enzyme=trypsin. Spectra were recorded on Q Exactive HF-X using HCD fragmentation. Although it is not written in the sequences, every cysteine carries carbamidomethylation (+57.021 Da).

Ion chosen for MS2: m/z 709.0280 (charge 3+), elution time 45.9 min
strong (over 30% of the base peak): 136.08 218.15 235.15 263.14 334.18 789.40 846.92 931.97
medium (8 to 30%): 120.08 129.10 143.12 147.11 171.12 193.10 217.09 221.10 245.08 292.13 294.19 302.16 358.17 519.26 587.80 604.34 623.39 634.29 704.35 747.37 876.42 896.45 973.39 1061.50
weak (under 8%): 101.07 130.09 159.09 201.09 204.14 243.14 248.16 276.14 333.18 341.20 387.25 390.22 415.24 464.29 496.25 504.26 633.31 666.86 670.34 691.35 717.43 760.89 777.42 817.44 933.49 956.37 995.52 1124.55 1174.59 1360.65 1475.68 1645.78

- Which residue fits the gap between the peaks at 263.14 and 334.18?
  The gap comes to 71.04. The residue that fits is alanine (A), residue mass 71.04.

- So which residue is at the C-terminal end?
  Lysine, i.e. K.

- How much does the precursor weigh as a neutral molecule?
  Multiplying (m/z − 1.00728) by 3 gives a neutral mass of 2124.062 Da.

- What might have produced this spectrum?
  YVAVDGGMGDNIRPALYDAK (99%)

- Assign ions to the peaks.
  147.11 = y1 | 218.15 = y2 | 333.18 = y3 | 496.25 = y4 | 777.42 = y7 | 666.86 = y12++ | 760.89 = y14++ | 789.40 = y15++ | 846.92 = y16++ | 896.45 = y17++ | 931.97 = y18++ | 263.14 = b2 | 334.18 = b3 | 129.10 = y1-H2O | 130.09 = y1-NH3 | 415.24 = b4-H2O | 235.15 = a2 | 143.12 = int VA-CO | 171.12 = int VA | 136.08 = immonium Y
Probable co-eluting peptide: GYAEDYLGEAVTK (2+, m/z 708.35): 221.10 = b2 | 248.16 = y2 | 292.13 = b3 | 604.34 = y6 | 717.43 = y7 | 995.52 = y9